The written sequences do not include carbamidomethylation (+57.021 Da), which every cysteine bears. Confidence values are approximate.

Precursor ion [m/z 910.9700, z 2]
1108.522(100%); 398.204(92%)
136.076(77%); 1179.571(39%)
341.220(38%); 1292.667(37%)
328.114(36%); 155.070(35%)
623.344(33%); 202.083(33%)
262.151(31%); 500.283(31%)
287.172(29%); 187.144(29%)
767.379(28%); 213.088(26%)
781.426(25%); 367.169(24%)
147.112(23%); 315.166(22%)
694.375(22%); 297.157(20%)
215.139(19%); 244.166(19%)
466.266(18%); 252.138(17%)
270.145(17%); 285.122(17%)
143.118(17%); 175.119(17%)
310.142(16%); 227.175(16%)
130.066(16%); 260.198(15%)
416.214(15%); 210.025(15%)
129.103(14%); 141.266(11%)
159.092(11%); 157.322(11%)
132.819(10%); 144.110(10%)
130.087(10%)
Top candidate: SGGITILAPDDSAFSELK (99%)
Modifications: none | Theoretical neutral mass: 1819.9204 Da | Share of listed intensity explained: 44% | Cleavages seen: 9 of 17 | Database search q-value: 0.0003 | Neutral mass: 1819.925 Da
Annotated peaks:
1108.522(100%) (y10); 398.204(92%) (b5-H2O)
136.076(77%) (unknown); 1179.571(39%) (y11)
341.220(38%) (unknown); 1292.667(37%) (unknown)
328.114(36%) (int PDD); 155.070(35%) (unknown)
623.344(33%) (y5); 202.083(33%) (b3)
262.151(31%) (unknown); 500.283(31%) (unknown)
287.172(29%) (a4); 187.144(29%) (unknown)
767.379(28%) (unknown); 213.088(26%) (unknown)
781.426(25%) (unknown); 367.169(24%) (unknown)
147.112(23%) (y1); 315.166(22%) (b4)
694.375(22%) (y6); 297.157(20%) (b4-H2O)
215.139(19%) (unknown); 244.166(19%) (unknown)
466.266(18%) (unknown); 252.138(17%) (unknown)
270.145(17%) (unknown); 285.122(17%) (unknown)
143.118(17%) (unknown); 175.119(17%) (unknown)
310.142(16%) (unknown); 227.175(16%) (unknown)
130.066(16%) (unknown); 260.198(15%) (y2)
416.214(15%) (b5); 210.025(15%) (unknown)
129.103(14%) (y1-H2O); 141.266(11%) (unknown)
159.092(11%) (unknown); 157.322(11%) (unknown)
132.819(10%) (unknown); 144.110(10%) (unknown)
130.087(10%) (y1-NH3)

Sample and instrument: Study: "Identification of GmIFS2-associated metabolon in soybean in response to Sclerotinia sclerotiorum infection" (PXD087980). The origin of the sample is Glycine max. Experimental condition: strain: Williams 82; material: stem; genotype: GmIFS2-YFP transgenic; treatment: Sclerotinia sclerotiorum infection; extract: anti-GFP co-immunoprecipitation. Enzyme used for proteolysis: trypsin. The spectra were recorded on Q Exactive.